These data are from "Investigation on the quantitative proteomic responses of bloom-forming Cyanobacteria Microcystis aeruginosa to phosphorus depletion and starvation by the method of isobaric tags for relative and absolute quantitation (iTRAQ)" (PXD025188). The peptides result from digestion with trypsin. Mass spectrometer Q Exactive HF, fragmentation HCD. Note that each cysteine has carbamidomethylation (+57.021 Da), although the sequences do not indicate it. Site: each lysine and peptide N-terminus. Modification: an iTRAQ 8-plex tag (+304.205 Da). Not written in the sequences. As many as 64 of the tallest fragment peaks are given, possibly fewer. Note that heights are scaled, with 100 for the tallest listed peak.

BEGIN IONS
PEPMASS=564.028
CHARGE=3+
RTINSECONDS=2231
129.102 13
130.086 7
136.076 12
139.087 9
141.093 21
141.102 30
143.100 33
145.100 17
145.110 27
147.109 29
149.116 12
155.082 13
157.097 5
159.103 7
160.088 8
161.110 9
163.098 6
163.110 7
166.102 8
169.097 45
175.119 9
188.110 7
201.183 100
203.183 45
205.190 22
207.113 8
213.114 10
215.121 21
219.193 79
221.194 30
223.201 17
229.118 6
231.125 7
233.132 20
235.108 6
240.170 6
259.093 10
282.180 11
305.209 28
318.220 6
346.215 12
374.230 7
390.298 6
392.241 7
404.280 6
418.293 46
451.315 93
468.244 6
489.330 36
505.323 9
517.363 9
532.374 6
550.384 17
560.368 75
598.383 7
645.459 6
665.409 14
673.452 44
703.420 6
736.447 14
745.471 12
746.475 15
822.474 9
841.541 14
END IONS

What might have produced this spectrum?
LAAIPAIADVK
How sure: secure
Other contenders: none

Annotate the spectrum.
451.315	y(1)
560.368	b(3)
418.293	b(1)
673.452	b(4)
489.330	b(2)
305.209	intact tag
550.384	y(2)
841.541	b(6)
736.447	y(4)
665.409	y(3)
282.180	int(AIP)
468.244	int(PAIAD)
645.459	a(4)
532.374	a(3)
390.298	a(1)